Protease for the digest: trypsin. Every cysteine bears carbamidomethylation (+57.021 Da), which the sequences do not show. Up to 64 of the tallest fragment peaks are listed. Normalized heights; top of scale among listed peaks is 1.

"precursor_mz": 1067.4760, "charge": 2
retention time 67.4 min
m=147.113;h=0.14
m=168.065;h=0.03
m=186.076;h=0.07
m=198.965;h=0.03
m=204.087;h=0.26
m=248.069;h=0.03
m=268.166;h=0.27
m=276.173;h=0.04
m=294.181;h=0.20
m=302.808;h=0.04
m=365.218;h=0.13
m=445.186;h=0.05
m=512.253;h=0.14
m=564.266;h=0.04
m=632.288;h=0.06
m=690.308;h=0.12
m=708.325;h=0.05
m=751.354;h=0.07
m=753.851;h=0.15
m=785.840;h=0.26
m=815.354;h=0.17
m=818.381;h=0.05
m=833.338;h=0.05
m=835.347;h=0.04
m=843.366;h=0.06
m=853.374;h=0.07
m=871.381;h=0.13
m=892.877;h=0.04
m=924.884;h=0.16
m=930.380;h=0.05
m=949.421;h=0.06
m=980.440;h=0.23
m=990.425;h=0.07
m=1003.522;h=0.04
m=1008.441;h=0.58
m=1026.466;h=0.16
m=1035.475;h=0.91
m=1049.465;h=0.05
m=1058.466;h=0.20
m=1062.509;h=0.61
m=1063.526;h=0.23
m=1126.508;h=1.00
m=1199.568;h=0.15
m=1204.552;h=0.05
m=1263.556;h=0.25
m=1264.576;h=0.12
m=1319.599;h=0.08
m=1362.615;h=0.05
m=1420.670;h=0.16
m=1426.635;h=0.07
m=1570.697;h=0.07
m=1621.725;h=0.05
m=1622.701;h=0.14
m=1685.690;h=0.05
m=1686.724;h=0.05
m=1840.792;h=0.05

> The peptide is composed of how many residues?
A total of 19 residues.

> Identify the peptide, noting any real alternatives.
ATLYDGSYHPVDSSEM(+15.99)AFK, 0.99

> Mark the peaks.
y1+ 147.113
b3-H2O+ 268.166
y2-H2O+ 276.173
y2+ 294.181
y3+ 365.218
int. GSYH 445.186
y4+ 512.253
b5+ 564.266
y11++ 632.288
b7-H2O+ 690.308
b7+ 708.325
y14-CH4SO++ 753.851
y14++ 785.840
y7+ 815.354
y15++ 843.366
b8-H2O+ 853.374
b8+ 871.381
y16++ 924.884
y8+ 930.380
a9+ 980.440
b9-H2O+ 990.425
b9+ 1008.441
p-CH4SO++ 1035.475
p-H2O++ 1058.466
y10-CH4SO+ 1062.509
y10+ 1126.508
y11-CH4SO+ 1199.568
b11+ 1204.552
y11+ 1263.556
b12+ 1319.599
y12+ 1426.635
y14+ 1570.697
b15+ 1622.701
y15+ 1685.690
b17+ 1840.792